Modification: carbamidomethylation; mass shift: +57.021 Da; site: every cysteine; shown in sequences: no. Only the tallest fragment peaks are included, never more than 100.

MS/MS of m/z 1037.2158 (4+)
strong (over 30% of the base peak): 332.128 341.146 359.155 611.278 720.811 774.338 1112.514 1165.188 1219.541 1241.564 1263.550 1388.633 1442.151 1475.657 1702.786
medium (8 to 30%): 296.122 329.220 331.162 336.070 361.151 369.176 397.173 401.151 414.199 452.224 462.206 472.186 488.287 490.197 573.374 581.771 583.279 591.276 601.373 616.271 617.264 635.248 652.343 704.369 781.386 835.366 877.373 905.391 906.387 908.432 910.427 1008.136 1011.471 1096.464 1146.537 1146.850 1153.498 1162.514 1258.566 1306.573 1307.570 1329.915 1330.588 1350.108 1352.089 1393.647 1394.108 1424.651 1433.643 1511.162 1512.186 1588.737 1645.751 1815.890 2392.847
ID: SAAEMYGSVTEHPSPSPLLSSSFDLDYDFQRDYYDR (strong)
PTMs: none
Formula: C183H261N45O64S
Theoretical neutral mass: 4144.8273 Da
Share of listed intensity explained: 39%
Cleavages seen: 11 of 35
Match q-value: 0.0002
Protein: Heterogeneous nuclear ribonucleoproteins C1/C2 (HNRNPC, P07910)
Protein positions: 100-135
Species: Homo sapiens
Measured neutral mass: 4144.834 Da
Marked peaks: 331.162 a_4+, 332.128 int. AEM, 341.146 b_4-H2O+, 359.155 b_4+, 369.176 int. PSPS, 472.186 b_5-H2O+, 490.197 b_5+, 581.771 y_8++, 616.271 y_4+, 635.248 b_6-H2O+, 720.811 y_10++, 1096.464 y_17++, 1162.514 y_8+, 1165.188 y_30+++, 1219.541 y_31+++, 1263.550 b_12+, 1329.915 y_34+++, 1350.108 y_22++, 1393.647 y_23++, 1433.643 y_24-NH3++, 1442.151 y_24++

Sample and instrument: The sample material stems from Homo sapiens. The proteins had been digested by trypsin.